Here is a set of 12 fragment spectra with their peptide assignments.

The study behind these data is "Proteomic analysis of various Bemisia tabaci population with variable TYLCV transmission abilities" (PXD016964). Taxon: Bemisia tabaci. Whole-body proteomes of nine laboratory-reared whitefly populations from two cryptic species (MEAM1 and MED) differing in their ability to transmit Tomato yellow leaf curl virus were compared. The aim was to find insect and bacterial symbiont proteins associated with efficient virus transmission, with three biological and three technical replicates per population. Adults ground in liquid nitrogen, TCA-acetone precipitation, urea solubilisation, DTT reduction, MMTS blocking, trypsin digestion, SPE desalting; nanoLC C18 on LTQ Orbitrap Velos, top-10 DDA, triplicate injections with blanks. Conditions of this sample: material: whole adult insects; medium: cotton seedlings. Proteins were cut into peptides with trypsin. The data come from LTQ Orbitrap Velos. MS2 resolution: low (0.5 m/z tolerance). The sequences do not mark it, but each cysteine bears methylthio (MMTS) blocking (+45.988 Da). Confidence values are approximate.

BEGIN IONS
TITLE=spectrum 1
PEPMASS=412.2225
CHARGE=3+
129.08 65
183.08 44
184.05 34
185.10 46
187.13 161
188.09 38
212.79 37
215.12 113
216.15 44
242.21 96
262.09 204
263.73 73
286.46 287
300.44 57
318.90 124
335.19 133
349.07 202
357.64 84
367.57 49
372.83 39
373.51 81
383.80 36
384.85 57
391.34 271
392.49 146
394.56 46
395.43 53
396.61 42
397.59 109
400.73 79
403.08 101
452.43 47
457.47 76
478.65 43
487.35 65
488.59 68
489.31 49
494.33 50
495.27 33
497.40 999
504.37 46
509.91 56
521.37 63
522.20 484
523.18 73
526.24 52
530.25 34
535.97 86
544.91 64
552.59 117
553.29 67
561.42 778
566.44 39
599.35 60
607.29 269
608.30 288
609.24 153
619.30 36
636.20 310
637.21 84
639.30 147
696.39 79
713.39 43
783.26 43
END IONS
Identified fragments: 262.09 -> y2 +DK, 522.20 -> y4 +ME, 636.20 -> y5 +N, 318.90 -> y5²⁺, 783.26 -> y6 +F, 497.40 -> y8²⁺ +PI, 561.42 -> y9²⁺ +K, 242.21 -> b2 +IK, 452.43 -> b4 +PI, 599.35 -> b5 +F, 713.39 -> b6 +N, 357.64 -> b6²⁺, 487.35 -> b8²⁺ +ME, 544.91 -> b9²⁺ +D, 129.08 -> y1-H2O, 535.97 -> b9-H2O²⁺, 523.18 -> y4+i, 637.21 -> y5+i
Leading candidate: IKPIFNMEDK
How sure: 99%
Close rivals: none
Elemental formula: C56H91N13O16S | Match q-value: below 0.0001 | Order taken from the database: P3-I4, M7-E8

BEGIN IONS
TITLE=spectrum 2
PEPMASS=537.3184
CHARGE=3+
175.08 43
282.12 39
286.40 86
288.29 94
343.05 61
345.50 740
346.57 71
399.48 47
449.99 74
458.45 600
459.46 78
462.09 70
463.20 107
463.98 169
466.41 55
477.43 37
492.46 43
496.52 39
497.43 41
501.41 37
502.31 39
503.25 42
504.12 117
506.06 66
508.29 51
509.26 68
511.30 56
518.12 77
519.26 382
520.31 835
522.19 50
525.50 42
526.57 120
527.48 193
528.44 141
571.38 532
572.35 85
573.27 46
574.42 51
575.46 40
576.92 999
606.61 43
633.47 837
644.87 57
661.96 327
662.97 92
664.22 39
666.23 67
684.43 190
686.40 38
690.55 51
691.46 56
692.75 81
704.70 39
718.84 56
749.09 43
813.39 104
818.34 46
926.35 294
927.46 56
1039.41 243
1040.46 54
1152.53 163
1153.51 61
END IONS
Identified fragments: 175.08 -> y1 +R, 288.29 -> y2 +L, 345.50 -> y3 +G, 458.45 -> y4 +I, 571.38 -> y5 +L, 684.43 -> y6 +I, 606.61 -> y11²⁺, 813.39 -> b7, 926.35 -> b8 +I, 463.98 -> b8²⁺, 1039.41 -> b9 +I, 520.31 -> b9²⁺, 1152.53 -> b10 +L, 576.92 -> b10²⁺, 633.47 -> b11²⁺ +I, 661.96 -> b12²⁺ +G, 286.40 -> y5²⁺ or b2, 459.46 -> y4+i, 572.35 -> y5+i, 927.46 -> b8+i, 1040.46 -> b9+i, 1153.51 -> b10+i
Leading candidate: VWINQGDIILIGLR
How sure: 99%
Close rivals: none
Elemental formula: C75H124N20O19 | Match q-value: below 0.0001 | Protein's organism: Bemisia tabaci | Order taken from the database: V1-I3, N4-D7

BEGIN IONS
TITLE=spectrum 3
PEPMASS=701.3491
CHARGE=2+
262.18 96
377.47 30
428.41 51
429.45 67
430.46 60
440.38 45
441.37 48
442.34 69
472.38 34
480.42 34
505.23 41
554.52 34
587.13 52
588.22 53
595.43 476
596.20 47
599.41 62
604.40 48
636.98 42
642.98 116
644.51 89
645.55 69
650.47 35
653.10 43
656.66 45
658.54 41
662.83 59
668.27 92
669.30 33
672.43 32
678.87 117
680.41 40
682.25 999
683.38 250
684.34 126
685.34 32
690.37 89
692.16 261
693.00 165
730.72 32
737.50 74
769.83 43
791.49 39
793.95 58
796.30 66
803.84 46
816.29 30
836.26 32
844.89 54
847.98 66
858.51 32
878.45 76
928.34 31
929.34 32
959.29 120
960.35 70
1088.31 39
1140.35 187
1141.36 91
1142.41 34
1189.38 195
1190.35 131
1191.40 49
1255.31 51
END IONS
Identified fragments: 262.18 -> y2 +DK, 505.23 -> y4 +KD, 668.27 -> y5 +Y, 796.30 -> y6 +Q, 959.29 -> y7 +Y, 1088.31 -> y8 +E, 1189.38 -> y9 +T, 595.43 -> y9²⁺, 644.51 -> y10²⁺ +V, 1140.35 -> b9, 588.22 -> b5-H2O, 692.16 -> parent-H2O²⁺, 669.30 -> y5+i, 960.35 -> y7+i, 1141.36 -> b9+i, 1190.35 -> y9+i
Leading candidate: IVTEYQYKDDK
How sure: 99%
Close rivals: none
Elemental formula: C63H96N14O22 | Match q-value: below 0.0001 | Protein's organism: Bemisia tabaci | Order taken from the database: K8-D9, D10-K11

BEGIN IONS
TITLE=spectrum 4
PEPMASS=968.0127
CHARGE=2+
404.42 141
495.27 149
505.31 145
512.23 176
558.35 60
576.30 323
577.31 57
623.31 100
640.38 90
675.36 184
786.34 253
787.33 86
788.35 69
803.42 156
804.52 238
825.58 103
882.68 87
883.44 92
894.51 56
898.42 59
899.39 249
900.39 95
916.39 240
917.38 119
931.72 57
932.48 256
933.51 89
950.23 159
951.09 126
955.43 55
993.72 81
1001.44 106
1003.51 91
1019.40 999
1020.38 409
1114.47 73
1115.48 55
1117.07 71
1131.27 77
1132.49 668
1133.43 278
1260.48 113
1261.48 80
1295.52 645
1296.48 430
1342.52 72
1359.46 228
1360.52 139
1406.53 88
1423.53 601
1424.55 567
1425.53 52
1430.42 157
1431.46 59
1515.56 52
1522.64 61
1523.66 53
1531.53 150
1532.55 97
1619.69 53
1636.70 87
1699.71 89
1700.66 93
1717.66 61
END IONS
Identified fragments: 404.42 -> y4, 505.31 -> y5 +T, 576.30 -> y6 +A, 675.36 -> y7 +V, 804.52 -> y8 +E, 932.48 -> y9 +Q, 1019.40 -> y10 +S, 1132.49 -> y11 +L, 1295.52 -> y12 +Y, 1423.53 -> y13 +Q, 1522.64 -> y14 +V, 1636.70 -> y15 +N, 512.23 -> b5, 640.38 -> b6 +Q, 803.42 -> b7 +Y, 916.39 -> b8 +L, 1003.51 -> b9 +S, 1131.27 -> b10 +Q, 1260.48 -> b11 +E, 1359.46 -> b12 +V, 1430.42 -> b13 +A, 1531.53 -> b14 +T, 1717.66 -> b16 +SV, 558.35 -> y6-H2O, 1001.44 -> y10-H2O, 1619.69 -> y15-NH3, 495.27 -> b5-NH3, 623.31 -> b6-NH3, 898.42 -> b8-H2O, 899.39 -> b8-NH3, 1342.52 -> b12-NH3, 1699.71 -> b16-H2O, 786.34 -> b7-NH3 or y8-H2O, 577.31 -> y6+i, 900.39 -> b8-NH3+i, 917.38 -> b8+i, 933.51 -> y9+i, 1020.38 -> y10+i, 1133.43 -> y11+i, 1261.48 -> b11+i, 1296.48 -> y12+i, 1360.52 -> b12+i, 1424.55 -> y13+i, 1431.46 -> b13+i, 1523.66 -> y14+i, 1532.55 -> b14+i, 1700.66 -> b16-H2O+i
Leading candidate: GLQNVQYLSQEVATSVAK
How sure: 99%
Close rivals: none
Elemental formula: C84H139N23O29 | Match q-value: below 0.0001 | Order taken from the database: G1-Q3, S15-V16, A17-K18

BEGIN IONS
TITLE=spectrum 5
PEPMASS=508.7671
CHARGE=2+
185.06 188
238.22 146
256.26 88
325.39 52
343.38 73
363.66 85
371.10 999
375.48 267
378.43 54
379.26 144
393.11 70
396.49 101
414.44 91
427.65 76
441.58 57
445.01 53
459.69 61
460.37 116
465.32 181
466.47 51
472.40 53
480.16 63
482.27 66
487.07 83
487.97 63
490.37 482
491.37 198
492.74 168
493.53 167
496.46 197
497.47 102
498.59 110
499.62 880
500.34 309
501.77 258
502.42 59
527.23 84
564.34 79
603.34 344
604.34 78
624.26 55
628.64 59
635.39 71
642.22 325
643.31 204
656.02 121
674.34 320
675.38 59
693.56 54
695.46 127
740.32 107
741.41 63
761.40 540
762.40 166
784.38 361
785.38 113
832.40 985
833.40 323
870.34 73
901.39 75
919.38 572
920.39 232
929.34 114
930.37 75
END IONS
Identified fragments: 490.37 -> y4, 603.34 -> y5 +I, 674.34 -> y6 +A, 761.40 -> y7 +S, 832.40 -> y8 +A, 919.38 -> y9 +S, 460.37 -> y9²⁺, 185.06 -> b2 +PS, 527.23 -> b6, 642.22 -> b7 +D, 870.34 -> b9 +VE, 901.39 -> y9-H2O, 238.22 -> b3-H2O, 624.26 -> b7-H2O, 499.62 -> parent-H2O²⁺, 491.37 -> y4+i, 604.34 -> y5+i, 675.38 -> y6+i, 762.40 -> y7+i, 833.40 -> y8+i, 920.39 -> y9+i
Leading candidate: PSASAIDVEK
How sure: 99%
Close rivals: none
Elemental formula: C43H73N11O17 | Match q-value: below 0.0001 | Protein's organism: Bemisia tabaci | Order taken from the database: V8-E9

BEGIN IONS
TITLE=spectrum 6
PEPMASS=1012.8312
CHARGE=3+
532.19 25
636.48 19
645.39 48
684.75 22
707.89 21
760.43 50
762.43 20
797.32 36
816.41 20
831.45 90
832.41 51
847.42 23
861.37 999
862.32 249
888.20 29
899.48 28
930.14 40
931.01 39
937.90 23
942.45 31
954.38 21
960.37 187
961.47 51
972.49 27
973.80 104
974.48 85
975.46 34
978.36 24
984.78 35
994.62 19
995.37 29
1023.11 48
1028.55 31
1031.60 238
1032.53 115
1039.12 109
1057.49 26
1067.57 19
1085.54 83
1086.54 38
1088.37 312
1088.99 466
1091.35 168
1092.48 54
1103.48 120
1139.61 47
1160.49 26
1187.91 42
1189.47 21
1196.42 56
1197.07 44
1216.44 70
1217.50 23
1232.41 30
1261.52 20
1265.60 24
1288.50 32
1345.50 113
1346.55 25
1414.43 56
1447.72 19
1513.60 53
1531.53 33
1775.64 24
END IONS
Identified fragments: 861.37 -> y7, 974.48 -> y8 +I, 1031.60 -> y9 +G, 1160.49 -> y10 +E, 1261.52 -> y11 +T, 973.80 -> y17²⁺, 1039.12 -> y18²⁺ +M, 1103.48 -> y19²⁺ +E, 532.19 -> b5, 645.39 -> b6 +L, 760.43 -> b7 +D, 831.45 -> b8 +A, 960.37 -> b9 +E, 1091.35 -> b10 +M, 707.89 -> b13²⁺ +PLI, 1513.60 -> b14 +V, 1088.99 -> b20²⁺, 942.45 -> b9-H2O, 930.14 -> b17-H2O²⁺, 1023.11 -> b19-H2O²⁺, 832.41 -> b8+i, 862.32 -> y7+i, 961.47 -> b9+i, 975.46 -> y8+i, 1032.53 -> y9+i, 1092.48 -> b10+i
Leading candidate: AIFEALDAEMPLIVCITEGIPQQDM[Oxidation]VK
How sure: 99%
Close rivals: none
Elemental formula: C133H218N30O42S4 | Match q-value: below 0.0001 | Order taken from the database: A1-A5, P11-I13, C15-I16, P21-K27

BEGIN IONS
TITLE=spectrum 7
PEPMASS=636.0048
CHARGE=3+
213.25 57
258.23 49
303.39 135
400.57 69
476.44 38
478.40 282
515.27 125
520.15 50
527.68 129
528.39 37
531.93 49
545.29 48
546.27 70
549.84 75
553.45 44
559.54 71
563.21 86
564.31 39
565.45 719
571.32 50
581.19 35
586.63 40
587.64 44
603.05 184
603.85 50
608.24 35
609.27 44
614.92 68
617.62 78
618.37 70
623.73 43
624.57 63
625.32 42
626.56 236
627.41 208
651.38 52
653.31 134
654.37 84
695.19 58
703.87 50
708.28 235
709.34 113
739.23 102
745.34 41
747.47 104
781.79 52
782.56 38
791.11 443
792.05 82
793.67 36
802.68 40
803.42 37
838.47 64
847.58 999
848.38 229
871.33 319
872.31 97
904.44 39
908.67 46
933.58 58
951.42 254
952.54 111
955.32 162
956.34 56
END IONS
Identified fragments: 303.39 -> y2 +KR, 515.27 -> y4 +PD, 745.34 -> y6 +DD, 955.32 -> y8 +PL, 478.40 -> y8²⁺, 703.87 -> y12²⁺, 747.47 -> y13²⁺ +S, 791.11 -> y14²⁺ +S, 847.58 -> y15²⁺ +L, 565.45 -> y15³⁺, 603.05 -> y16³⁺ +L, 213.25 -> b2 +VL, 951.42 -> b9, 476.44 -> b9²⁺, 527.68 -> y9²⁺ or y14³⁺, 952.54 -> b9+i, 956.34 -> y8+i
Leading candidate: VLLSSNHTVPLDDPDKR
How sure: 99%
Close rivals: none
Elemental formula: C82H136N24O28 | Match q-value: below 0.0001 | Protein's organism: Bemisia tabaci | Order taken from the database: N6-V9, P10-L11, P14-D15, K16-R17

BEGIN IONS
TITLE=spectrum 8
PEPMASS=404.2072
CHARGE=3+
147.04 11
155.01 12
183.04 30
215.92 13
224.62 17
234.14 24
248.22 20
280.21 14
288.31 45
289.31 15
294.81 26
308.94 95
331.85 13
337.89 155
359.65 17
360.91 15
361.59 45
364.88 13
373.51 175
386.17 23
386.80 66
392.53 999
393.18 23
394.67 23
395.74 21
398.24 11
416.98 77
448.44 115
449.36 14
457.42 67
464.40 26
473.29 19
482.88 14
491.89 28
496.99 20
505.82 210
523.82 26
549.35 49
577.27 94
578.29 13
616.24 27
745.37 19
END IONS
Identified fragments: 248.22 -> y2 +TK, 448.44 -> y4 +SL, 577.27 -> y5 +E, 457.42 -> y8²⁺ +HAQ, 505.82 -> y9²⁺ +P, 337.89 -> y9³⁺, 183.04 -> b2-H2O, 616.24 -> b6-H2O, 308.94 -> b6-H2O²⁺, 373.51 -> b7-H2O²⁺, 523.82 -> b10-H2O²⁺, 449.36 -> y4+i, 578.29 -> y5+i
Leading candidate: EAPHAQESLTK
How sure: 99%
Close rivals: none
Elemental formula: C51H83N15O19 | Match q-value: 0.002 | Protein's organism: Bemisia tabaci | Order taken from the database: E1-A2, H4-Q6, S8-L9, T10-K11

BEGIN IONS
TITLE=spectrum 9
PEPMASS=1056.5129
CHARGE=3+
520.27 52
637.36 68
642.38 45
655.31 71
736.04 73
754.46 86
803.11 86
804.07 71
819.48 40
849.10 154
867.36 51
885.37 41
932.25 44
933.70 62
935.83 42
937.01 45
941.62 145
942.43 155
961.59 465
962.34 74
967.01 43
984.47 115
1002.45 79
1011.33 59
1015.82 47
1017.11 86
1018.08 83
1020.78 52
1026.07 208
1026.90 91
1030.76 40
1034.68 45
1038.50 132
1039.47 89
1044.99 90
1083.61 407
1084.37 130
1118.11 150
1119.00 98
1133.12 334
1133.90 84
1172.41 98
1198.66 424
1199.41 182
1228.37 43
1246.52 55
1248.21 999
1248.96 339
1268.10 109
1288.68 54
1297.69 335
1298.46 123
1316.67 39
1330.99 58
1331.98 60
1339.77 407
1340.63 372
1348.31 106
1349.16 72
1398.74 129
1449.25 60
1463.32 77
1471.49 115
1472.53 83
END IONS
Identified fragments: 736.04 -> y12²⁺, 849.10 -> y14²⁺ +PE, 961.59 -> y16²⁺ +PQ, 1026.07 -> y17²⁺ +E, 1083.61 -> y18²⁺ +D, 1133.12 -> y19²⁺ +V, 1198.66 -> y20²⁺ +M, 1248.21 -> y21²⁺ +V, 1297.69 -> y22²⁺ +V, 1348.31 -> y23²⁺ +T, 1398.74 -> y24²⁺ +T, 1463.32 -> y25²⁺ +E, 1246.52 -> b11, 1471.49 -> b13 +PQ, 1017.11 -> y17-H2O²⁺, 1288.68 -> y22-H2O²⁺, 655.31 -> b6-H2O, 754.46 -> b7-H2O, 885.37 -> b8-H2O, 984.47 -> b9-H2O, 1472.53 -> b13+i
Leading candidate: EIETTVVMVDEPQPEPEPQPMKYDLPR
How sure: 90%
Close rivals: none
Elemental formula: C139H219N33O47S2 | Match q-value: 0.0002 | Protein's organism: Bemisia tabaci | Order taken from the database: E1-I2, P12-Q13, P14-E15, P16-R27

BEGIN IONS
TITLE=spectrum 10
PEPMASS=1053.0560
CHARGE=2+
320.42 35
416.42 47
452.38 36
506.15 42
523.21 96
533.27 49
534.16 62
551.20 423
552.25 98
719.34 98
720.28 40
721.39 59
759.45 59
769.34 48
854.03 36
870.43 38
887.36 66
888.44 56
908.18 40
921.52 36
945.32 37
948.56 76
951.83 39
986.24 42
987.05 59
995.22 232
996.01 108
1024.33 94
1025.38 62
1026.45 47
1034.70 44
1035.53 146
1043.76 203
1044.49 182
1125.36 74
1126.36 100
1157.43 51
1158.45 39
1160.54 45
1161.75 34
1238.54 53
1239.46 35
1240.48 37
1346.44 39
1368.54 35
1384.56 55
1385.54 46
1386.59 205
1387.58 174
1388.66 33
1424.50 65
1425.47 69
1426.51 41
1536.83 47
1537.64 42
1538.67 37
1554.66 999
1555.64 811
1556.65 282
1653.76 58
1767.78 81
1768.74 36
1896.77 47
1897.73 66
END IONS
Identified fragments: 721.39 -> y7, 948.56 -> y9 +QV, 1160.54 -> y11 +LV, 1386.59 -> y13 +PE, 1554.66 -> y15 +PA, 1653.76 -> y16 +V, 1767.78 -> y17 +N, 1896.77 -> y18 +E, 551.20 -> b5, 719.34 -> b7 +PA, 945.32 -> b9 +PE, 1157.43 -> b11 +LV, 1384.56 -> b13 +QV, 1368.54 -> y13-H2O, 1536.83 -> y15-H2O, 534.16 -> b5-NH3, 523.21 -> a5, 1043.76 -> parent-H2O²⁺, 552.25 -> b5+i, 720.28 -> b7+i, 1158.45 -> b11+i, 1385.54 -> b13+i, 1387.58 -> y13+i, 1555.64 -> y15+i, 1768.74 -> y17+i, 1897.73 -> y18+i
Leading candidate: HAENVPAPELVQVTSTSVVK
How sure: 85%
Close rivals: none
Elemental formula: C92H153N25O31 | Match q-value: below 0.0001 | Protein's organism: Bemisia tabaci | Order taken from the database: H1-A2, P6-A7, P8-E9, L10-V11, Q12-V13, T14-K20

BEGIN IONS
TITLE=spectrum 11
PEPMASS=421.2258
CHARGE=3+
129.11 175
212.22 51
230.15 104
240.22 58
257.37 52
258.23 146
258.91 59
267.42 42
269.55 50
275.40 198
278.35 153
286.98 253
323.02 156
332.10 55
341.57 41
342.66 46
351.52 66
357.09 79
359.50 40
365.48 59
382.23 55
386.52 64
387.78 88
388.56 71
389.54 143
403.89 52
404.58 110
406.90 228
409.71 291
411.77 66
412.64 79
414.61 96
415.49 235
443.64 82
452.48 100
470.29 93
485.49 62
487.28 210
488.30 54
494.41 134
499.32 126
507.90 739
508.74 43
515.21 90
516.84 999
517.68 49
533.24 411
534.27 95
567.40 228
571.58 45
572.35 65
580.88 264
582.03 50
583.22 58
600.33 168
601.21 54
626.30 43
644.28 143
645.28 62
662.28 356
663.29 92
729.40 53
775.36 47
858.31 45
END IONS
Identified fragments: 275.40 -> y2 +KK, 533.24 -> y4 +EE, 662.28 -> y5 +E, 775.36 -> y6 +I, 452.48 -> y7²⁺ +Q, 516.84 -> y8²⁺ +E, 580.88 -> y9²⁺ +K, 387.78 -> y9³⁺, 230.15 -> b2 +TK, 487.28 -> b4 +EQ, 600.33 -> b5 +I, 729.40 -> b6 +E, 858.31 -> b7 +E, 494.41 -> b8²⁺ +E, 129.11 -> y1-H2O, 258.23 -> y2-NH3, 515.21 -> y4-H2O, 507.90 -> y8-H2O²⁺, 212.22 -> b2-H2O, 470.29 -> b4-NH3, 415.49 -> parent-H2O³⁺, 488.30 -> b4+i, 534.27 -> y4+i, 601.21 -> b5+i, 663.29 -> y5+i
Leading candidate: TKEQIEEEKK
How sure: 99%
Close rivals: none
Elemental formula: C53H92N14O21 | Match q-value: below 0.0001 | Protein's organism: Bemisia tabaci | Order taken from the database: none

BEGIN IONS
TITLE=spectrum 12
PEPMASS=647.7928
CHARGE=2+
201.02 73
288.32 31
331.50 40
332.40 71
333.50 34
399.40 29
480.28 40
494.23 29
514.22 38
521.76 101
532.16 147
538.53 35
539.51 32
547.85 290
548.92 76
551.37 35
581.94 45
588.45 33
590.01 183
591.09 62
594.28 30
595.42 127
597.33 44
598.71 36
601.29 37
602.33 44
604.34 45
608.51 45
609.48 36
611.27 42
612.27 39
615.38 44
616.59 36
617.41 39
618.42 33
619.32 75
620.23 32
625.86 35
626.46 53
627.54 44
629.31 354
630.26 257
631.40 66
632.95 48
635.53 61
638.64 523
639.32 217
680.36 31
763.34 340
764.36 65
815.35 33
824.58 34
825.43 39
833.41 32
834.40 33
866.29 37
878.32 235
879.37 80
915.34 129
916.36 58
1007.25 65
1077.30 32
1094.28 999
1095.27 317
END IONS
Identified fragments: 480.28 -> y4, 551.37 -> y5 +A, 763.34 -> y7 +PD, 878.32 -> y8 +D, 1094.28 -> y10 +SE, 547.85 -> y10²⁺, 532.16 -> b5, 629.31 -> b6 +P, 815.35 -> b8 +DA, 514.22 -> b5-H2O, 611.27 -> b6-H2O, 638.64 -> parent-H2O²⁺, 764.36 -> y7+i, 879.37 -> y8+i, 1095.27 -> y10+i
Leading candidate: TVSEDPDAFDAK
How sure: 99%
Close rivals: none
Elemental formula: C55H83N13O23 | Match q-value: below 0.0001 | Protein's organism: Bemisia tabaci | Order taken from the database: T1-V2, S3-E4, F9-K12